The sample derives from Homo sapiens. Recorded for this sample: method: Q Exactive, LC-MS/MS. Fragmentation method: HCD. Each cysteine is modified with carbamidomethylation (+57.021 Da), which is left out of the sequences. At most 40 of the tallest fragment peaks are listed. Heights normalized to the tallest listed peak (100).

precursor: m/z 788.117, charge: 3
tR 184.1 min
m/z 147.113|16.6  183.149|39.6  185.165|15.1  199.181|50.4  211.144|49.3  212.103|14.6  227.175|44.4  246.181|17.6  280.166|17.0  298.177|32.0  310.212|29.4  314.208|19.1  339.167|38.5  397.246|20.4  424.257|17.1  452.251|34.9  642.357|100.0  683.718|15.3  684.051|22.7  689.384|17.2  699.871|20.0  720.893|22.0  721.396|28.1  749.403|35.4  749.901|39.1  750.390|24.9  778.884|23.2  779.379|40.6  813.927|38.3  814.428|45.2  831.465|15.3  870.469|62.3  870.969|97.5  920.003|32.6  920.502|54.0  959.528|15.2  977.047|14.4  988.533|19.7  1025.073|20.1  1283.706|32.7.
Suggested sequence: LLSPLVLEVDPNIQAVRTQEK [confident]
Theoretical neutral mass: 2361.3268 Da
Explained intensity: 76%
Bonds covered: 11 of 20
Protein's organism: Homo sapiens
Measured neutral mass: 2361.329 Da
Residues whose order the peaks leave open: P4-L5, P11-I13, A15-E20
Annotated peaks:
147.113 y1
183.149 internal-PL-CO
199.181 a2
211.144 internal-PL
212.103 internal-PN
227.175 b2
280.166 internal-LSP-H2O
298.177 internal-LSP
310.212 internal-PLV
314.208 b3
397.246 internal-SPLV
642.357 y11²⁺
683.718 y18³⁺
684.051 y18³⁺ M+1
699.871 y12²⁺
749.403 y13²⁺
749.901 y13²⁺ M+1
813.927 y14²⁺
814.428 y14²⁺ M+1
831.465 y7
870.469 y15²⁺
870.969 y15²⁺ M+1
920.003 y16²⁺
920.502 y16²⁺ M+1
959.528 y8
1025.073 y18²⁺
1283.706 y11